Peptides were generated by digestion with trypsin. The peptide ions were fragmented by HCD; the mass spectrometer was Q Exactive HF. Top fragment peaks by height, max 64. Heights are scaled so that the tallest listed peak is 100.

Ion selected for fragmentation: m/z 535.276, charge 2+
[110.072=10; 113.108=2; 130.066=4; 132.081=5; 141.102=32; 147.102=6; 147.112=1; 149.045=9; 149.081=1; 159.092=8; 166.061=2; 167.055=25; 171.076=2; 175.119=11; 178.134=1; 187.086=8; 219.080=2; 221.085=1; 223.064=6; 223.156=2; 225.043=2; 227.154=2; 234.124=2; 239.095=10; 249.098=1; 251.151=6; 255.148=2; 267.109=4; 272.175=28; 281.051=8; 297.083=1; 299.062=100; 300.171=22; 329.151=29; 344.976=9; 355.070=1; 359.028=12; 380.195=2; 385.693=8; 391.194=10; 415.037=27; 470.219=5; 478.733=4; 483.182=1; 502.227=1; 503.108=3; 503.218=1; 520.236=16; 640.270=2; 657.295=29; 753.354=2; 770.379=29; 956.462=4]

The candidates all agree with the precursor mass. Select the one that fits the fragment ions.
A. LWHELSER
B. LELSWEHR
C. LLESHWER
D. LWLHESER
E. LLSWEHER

D
Matched b and y ions by option: 7 for A, 3 for B, 3 for C, 10 for D and 3 for E.

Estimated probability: 99%
Assignments: 110.072 immonium H, 159.092 immonium W, 175.119 y1, 223.156 int. LH-CO, 249.098 int. HE-H2O, 251.151 int. LH, 267.109 int. HE, 272.175 a2, 300.171 b2, 329.151 y5^2, 380.195 int. LHE, 385.693 y6^2, 391.194 y3, 470.219 y7-NH3^2, 478.733 y7^2, 483.182 int. HESE, 502.227 y4-H2O, 520.236 y4, 640.270 y5-NH3, 657.295 y5, 753.354 y6-NH3, 770.379 y6, 956.462 y7